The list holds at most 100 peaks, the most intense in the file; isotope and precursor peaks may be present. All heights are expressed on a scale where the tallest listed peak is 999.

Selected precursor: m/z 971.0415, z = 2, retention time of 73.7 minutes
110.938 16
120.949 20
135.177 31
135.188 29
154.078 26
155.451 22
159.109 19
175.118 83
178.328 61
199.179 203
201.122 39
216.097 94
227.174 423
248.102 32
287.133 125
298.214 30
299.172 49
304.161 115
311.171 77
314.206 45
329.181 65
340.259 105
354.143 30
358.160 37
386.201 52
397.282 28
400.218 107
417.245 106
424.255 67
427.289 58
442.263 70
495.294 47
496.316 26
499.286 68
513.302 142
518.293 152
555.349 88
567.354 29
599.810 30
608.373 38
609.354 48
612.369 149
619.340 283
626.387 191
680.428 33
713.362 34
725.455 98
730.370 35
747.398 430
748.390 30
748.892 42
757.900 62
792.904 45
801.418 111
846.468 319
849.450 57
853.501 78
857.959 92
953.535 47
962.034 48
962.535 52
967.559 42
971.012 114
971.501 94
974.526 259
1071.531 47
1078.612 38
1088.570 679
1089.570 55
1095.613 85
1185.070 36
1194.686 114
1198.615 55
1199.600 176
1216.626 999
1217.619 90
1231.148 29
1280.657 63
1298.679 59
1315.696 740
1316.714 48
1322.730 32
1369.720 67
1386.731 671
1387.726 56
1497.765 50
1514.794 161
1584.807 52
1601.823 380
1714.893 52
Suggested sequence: ILISQAVQNQVQTTLER
Estimated probability: 0.99
Mods: none | Molecular formula: C83H145N25O28 | Precursor mass error: -0.3 ppm | Bonds covered: 15 of 16 | Termini: one end was not made by the enzyme
Peak assignments: y1 (175.118), a2 (199.179), IS internal (201.122), SQ internal (216.097), b2 (227.174), y2-NH3 (287.133), QAV internal (299.172), y2 (304.161), ISQ-H2O internal (311.171), LIS internal (314.206), ISQ internal (329.181), b3 (340.259), SQAV internal (386.201), y3-NH3 (400.218), y3 (417.245), b4 (427.289), LISQ internal (442.263), y4 (518.293), b5 (555.349), y10-H2O^2 (599.810), b6-H2O (608.373), b6-NH3 (609.354), y5 (619.340), b6 (626.387), b7 (725.455), y6-NH3 (730.370), y6 (747.398), y13-H2O^2 (748.892), y13^2 (757.900), y14-NH3^2 (792.904), y14^2 (801.418), y7 (846.468), y15-NH3^2 (849.450), y15^2 (857.959), precursor-H2O^2 (962.034), precursor-H2O^2 13C (962.535), b9 (967.559), y8 (974.526), y9 (1088.570), y9 13C (1089.570), b10 (1095.613), b11 (1194.686), y10-H2O (1198.615), y10-NH3 (1199.600), y10 (1216.626), y10 13C (1217.619), y11-NH3 (1298.679), y11 (1315.696), b12 (1322.730), y12 (1386.731), y12 13C (1387.726), y13-NH3 (1497.765), y13 (1514.794), y14-NH3 (1584.807), y14 (1601.823), y15 (1714.893)

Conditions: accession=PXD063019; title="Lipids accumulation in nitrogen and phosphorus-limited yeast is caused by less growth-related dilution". The study's record names Yarrowia lipolytica and Rhodotorula toruloides. Experimental condition: strain: IFO0880; material: cells; method: label-free data-dependent acquisition, Orbitrap Fusion Lumos. Digestion: trypsin. Peptide fragmentation: HCD.